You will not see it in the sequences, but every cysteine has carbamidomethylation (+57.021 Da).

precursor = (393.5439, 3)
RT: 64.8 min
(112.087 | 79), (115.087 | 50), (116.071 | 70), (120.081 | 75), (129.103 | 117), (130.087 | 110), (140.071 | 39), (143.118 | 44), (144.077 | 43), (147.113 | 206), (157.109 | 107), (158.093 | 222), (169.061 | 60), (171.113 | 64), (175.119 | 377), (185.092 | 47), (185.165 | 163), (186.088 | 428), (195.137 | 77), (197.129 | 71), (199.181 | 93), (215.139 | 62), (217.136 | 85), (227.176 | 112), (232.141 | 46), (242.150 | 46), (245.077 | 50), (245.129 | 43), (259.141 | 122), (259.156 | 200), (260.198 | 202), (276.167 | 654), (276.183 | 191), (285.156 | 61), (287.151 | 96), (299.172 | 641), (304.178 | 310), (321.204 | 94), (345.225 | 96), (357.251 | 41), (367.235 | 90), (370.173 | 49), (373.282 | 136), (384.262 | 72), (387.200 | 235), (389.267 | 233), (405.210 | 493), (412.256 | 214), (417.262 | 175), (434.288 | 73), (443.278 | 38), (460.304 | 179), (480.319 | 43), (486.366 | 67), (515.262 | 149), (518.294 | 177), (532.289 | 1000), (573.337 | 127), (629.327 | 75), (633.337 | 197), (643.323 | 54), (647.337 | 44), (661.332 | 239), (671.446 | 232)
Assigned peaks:
175.119,y1
276.167,y2
405.210,y3
518.294,y4
647.337,y5
304.178,b2
417.262,b3
532.289,b4
661.332,b5
157.109,y1-H2O
158.093,y1-NH3
259.141,y2-NH3
387.200,y3-H2O
629.327,y5-H2O
287.151,b2-NH3
144.077,b2-NH3++
515.262,b4-NH3
643.323,b5-H2O
276.183,a2
389.267,a3
633.337,a5
245.077,int. DE
112.087,imm R-NH3
120.081,imm F
Peptide: RFIDELETR [0.99]
Modifications: none
Chemical formula: C51H83N15O17
Error: +0.6 ppm
Share of listed intensity explained: 54%
Bond coverage: 7 of 8
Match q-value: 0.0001
From protein: Urocanate reductase (HMPREF0397_1462, D5RE27)
Precursor neutral mass: 1177.610 Da
Order not fixed by the main ion series: R1-F2
Another precursor seems to contribute: IGQILIK [z=2] - y1 147.113, b2 171.113, y2 260.198, b3 299.172, y3 373.282, b4 412.256, y4 486.366, y6 671.446

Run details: The sample under study is from Fusobacterium nucleatum subsp. nucleatum ATCC 23726. Conditions of this sample: strain: ATCC 23726; material: cells; genome: NZ_CP028109.1. The digest was prepared with trypsin. Instrument used: Orbitrap Fusion. Fragmentation used: HCD.